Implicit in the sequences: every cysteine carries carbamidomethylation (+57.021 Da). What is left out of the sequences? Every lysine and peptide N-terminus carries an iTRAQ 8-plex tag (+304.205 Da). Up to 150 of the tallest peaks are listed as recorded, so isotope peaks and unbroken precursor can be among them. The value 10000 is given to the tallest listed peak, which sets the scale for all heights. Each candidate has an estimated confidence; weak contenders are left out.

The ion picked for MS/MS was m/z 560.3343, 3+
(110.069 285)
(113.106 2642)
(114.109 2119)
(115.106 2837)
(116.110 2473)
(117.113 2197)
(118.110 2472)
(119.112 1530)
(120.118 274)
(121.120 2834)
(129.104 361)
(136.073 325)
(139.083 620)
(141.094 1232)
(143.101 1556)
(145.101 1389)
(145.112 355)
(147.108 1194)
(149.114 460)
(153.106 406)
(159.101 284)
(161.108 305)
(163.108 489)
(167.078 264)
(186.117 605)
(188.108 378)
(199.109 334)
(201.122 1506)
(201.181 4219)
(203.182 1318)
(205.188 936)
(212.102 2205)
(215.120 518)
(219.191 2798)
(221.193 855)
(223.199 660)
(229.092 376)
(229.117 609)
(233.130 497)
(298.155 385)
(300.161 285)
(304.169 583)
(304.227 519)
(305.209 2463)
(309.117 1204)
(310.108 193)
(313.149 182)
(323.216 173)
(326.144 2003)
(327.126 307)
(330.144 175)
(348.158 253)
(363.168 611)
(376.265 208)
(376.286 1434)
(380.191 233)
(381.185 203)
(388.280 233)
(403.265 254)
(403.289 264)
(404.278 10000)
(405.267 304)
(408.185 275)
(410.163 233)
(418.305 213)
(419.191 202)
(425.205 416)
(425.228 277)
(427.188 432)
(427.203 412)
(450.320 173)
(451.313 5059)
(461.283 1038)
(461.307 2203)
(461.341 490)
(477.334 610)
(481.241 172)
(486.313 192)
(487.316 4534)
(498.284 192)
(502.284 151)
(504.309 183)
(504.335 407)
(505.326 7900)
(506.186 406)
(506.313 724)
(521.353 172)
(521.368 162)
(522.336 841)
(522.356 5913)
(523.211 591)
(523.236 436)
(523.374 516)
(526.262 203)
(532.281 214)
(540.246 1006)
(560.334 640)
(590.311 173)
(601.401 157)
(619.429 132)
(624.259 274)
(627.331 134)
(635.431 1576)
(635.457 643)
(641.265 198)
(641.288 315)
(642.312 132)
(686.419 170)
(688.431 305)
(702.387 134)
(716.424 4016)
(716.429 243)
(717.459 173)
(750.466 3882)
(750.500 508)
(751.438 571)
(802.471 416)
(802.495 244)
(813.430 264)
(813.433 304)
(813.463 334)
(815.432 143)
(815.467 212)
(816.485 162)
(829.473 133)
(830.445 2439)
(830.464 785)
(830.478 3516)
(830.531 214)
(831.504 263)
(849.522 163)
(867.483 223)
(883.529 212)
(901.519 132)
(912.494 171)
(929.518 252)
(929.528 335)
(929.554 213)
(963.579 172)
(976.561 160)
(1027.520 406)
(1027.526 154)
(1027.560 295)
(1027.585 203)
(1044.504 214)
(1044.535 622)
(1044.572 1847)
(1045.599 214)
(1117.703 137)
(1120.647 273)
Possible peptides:
#1 VTPNNVDIAK (99%)
Monoisotopic mass: 1677.9875 Da
Matched intensity: 59%
Backbone bonds with an ion: 8 of 9
Order not shown by the fragments: P3-N4
Peak annotations: 451.313 is y1, 522.356 is y2, 635.431 is y3, 750.466 is y4, 849.522 is y5, 963.579 is y6, 404.278 is b1, 505.326 is b2, 716.424 is b4, 830.464 is b5, 929.528 is b6, 1044.572 is b7, 831.504 is y5-H2O, 487.316 is b2-H2O, 813.433 is b5-NH3, 912.494 is b6-NH3, 1027.520 is b7-NH3, 376.286 is a1, 477.334 is a2, 688.431 is a4, 802.471 is a5, 560.334 is precursor+++, 201.122 is internal-DI-CO, 212.102 is internal-PN, 229.092 is internal-NN, 229.117 is internal-DI, 313.149 is internal-TPN, 326.144 is internal-PNN, 427.188 is internal-TPNN, 305.209 is cleaved tag, 113.106 is tag reporter, 114.109 is tag reporter, 115.106 is tag reporter, 116.110 is tag reporter, 117.113 is tag reporter, 118.110 is tag reporter, 119.112 is tag reporter, 120.118 is tag reporter, 121.120 is tag reporter

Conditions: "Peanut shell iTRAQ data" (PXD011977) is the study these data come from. Taxonomy: Arachis hypogaea. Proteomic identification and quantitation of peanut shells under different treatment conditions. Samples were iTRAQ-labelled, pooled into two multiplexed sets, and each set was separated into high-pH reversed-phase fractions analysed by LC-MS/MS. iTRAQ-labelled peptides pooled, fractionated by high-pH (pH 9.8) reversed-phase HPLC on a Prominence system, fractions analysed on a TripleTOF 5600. Conditions of this sample: run type: fraction series; material: shell; extract: high-pH reversed-phase peptide fraction; itraq channels: mixed treatment conditions. enzyme=trypsin. Acquisition instrument: TripleTOF 5600.